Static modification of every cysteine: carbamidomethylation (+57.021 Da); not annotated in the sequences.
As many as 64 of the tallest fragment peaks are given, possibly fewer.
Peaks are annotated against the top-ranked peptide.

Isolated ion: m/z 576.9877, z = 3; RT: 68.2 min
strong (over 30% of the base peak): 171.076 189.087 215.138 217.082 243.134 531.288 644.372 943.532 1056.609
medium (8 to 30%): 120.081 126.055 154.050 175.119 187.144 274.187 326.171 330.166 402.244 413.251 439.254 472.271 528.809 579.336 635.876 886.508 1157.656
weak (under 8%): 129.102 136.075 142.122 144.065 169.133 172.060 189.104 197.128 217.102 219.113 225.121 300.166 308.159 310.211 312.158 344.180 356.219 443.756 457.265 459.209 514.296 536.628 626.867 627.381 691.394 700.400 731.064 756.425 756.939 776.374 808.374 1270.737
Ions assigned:
- y1, 175.119
- internal-LT-CO, 187.144
- a2, 189.087
- internal-LT-H2O, 197.128
- internal-LT, 215.138
- b2, 217.082
- internal-EL-H2O, 225.121
- internal-EL, 243.134
- y2, 274.187
- internal-GK(+114.04), 300.166
- b3-H2O, 312.158
- internal-ELT-H2O, 326.171
- b3, 330.166
- internal-ELT, 344.180
- internal-LEL, 356.219
- y3, 402.244
- internal-LGK(+114.04), 413.251
- y6(2+), 443.756
- internal-LELT, 457.265
- b4, 459.209
- y7(2+), 472.271
- internal-TLGK(+114.04), 514.296
- y8(2+), 528.809
- y4, 531.288
- y9(2+), 579.336
- y10-H2O(2+), 626.867
- y10(2+), 635.876
- y5, 644.372
- y11-H2O(2+), 691.394
- y11(2+), 700.400
- y12(2+), 756.939
- y6, 886.508
- y7, 943.532
- y8, 1056.609
- y9, 1157.656
- y10, 1270.737
Suggested sequence: SELELTLGK(+114.04)LEQVR (0.99)
Modifications: a diglycine remnant of ubiquitin on K9; Mass error: -0.3 ppm; Organism: Mus musculus; Precursor neutral mass: 1727.941 Da

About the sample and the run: Sample source (organism): Mus musculus. Recorded for this sample: material: macrophages; treatment: lipopolysaccharide; extract: K-ε-GG ubiquitin remnant peptide enrichment. Digestion enzyme: trypsin. Fragment spectra were generated by HCD and measured on Q Exactive.